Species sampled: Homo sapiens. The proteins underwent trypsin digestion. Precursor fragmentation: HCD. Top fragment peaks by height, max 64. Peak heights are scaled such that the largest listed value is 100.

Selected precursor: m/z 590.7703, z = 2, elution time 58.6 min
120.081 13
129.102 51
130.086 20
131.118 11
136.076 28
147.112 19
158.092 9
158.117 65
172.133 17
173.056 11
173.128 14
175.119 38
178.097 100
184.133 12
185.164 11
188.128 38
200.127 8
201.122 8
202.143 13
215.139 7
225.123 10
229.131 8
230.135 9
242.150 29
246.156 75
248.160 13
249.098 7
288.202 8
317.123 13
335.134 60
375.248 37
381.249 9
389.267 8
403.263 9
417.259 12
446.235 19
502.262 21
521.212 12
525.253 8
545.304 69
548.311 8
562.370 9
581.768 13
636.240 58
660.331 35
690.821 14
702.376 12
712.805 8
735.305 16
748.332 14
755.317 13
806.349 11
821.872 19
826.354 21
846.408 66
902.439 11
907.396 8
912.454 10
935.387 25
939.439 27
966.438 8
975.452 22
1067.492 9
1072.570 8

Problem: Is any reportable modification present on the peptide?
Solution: Yes, this peptide carries acetylation on the N-terminus.

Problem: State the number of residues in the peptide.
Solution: Length: 9 residues.

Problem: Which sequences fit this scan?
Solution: [Acetyl]-YEWDVAEAR (fairly high, 90%)

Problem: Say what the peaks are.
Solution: 175.12: y1 +R; 246.16: y2 +A; 446.24: y4 +AE; 545.30: y5 +V; 660.33: y6 +D; 846.41: y7 +W; 975.45: y8 +E; 735.31: b5; 935.39: b7 +AE; 158.09: y1-17; 229.13: y2-17; 581.77: precursor-18(2+); 136.08: immonium Y

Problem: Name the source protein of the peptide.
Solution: Elongation factor 2 (EEF2, P13639), residues 639 to 647.

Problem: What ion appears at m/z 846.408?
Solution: m/z 846.408 is due to y7, that is, the last 7 residues (WDVAEAR), charge 1+.

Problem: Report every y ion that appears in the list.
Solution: y1, y2, y4, y5, y6, y7 and y8.